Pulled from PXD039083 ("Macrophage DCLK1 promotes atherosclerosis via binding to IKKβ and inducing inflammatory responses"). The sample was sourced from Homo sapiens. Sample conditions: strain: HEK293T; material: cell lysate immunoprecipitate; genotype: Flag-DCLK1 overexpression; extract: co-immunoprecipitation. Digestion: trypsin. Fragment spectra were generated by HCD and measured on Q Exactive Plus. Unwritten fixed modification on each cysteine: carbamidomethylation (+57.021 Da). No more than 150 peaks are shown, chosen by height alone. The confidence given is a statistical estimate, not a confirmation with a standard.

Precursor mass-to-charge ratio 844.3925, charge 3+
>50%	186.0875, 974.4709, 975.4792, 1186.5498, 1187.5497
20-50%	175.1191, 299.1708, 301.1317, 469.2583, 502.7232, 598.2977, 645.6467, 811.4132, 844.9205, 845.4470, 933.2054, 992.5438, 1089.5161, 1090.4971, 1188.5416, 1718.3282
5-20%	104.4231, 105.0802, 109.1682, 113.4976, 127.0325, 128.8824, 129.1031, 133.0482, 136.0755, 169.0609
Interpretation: ANIVAYHDSIM(+15.99)NPDYNVEFFR (strong, 90%)
Modifications: oxidation on M11
Chemical formula: C114H163N29O35S
Matched intensity: 62%
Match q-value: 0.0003
Source protein: SUMO-activating enzyme subunit 2 (UBA2, Q9UBT2)
Observed mass: 2530.156 Da
Order taken from the database: A1-N2, V4-N12, N16-V17
Assignments: 136.0755 [immonium Y], 169.0609 [b2-NH3], 175.1191 [y1], 186.0875 [b2], 299.1708 [b3], 301.1317 [internal-YH], 469.2583 [y3], 598.2977 [y4], 811.4132 [y6], 974.4709 [y7], 975.4792 [y7 iso1], 1089.5161 [y8], 1186.5498 [y9], 1187.5497 [y9 iso1]